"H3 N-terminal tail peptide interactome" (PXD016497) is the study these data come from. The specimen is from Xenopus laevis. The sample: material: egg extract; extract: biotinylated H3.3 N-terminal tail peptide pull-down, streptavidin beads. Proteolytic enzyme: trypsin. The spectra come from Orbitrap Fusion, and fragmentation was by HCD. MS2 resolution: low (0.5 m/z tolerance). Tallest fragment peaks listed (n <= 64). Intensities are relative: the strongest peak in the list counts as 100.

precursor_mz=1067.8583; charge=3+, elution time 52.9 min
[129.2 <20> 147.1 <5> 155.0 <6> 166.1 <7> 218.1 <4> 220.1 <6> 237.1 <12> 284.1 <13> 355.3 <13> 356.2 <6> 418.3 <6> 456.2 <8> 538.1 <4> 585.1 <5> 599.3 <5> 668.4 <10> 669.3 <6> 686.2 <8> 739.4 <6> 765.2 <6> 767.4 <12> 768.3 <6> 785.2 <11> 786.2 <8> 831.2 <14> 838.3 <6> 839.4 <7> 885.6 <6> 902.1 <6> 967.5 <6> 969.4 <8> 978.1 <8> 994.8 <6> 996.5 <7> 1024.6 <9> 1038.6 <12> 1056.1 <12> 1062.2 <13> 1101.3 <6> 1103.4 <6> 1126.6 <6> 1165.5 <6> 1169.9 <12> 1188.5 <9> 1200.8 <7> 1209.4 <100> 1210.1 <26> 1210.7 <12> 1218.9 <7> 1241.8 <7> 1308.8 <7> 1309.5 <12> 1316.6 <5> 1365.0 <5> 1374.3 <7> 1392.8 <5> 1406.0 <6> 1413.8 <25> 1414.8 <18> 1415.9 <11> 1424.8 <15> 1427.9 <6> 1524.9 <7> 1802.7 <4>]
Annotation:
129.2 y1-H2O
147.1 y1
155.0 b2
218.1 y2
284.1 b3
355.3 b4
418.3 y4
456.2 b5
585.1 b6
599.3 y6-NH3
668.4 b7-H2O
686.2 b7
767.4 b8-H2O
768.3 b8-H2O isotope
785.2 b8
831.2 b16^2 or y16-H2O^2
996.5 a11
1024.6 b11
1062.2 precursor-H2O^3
1188.5 y12
1209.4 y23^2
1309.5 y25^2
1316.6 y13
1392.8 b27^2
1413.8 y14
1414.8 y14 isotope
Suggested sequence: PGEATETVPAAEQELHQPQVESEGAVVAEAK
Conf.: near certain, 99%
Mods: none | Molecular formula: C136H217N37O52 | Explained intensity: 54% | Backbone bonds with an ion: 14 of 30 | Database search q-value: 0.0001 | From protein: NAC-A/B domain-containing protein (XELAEV_18015903mg, A0A974HWC4)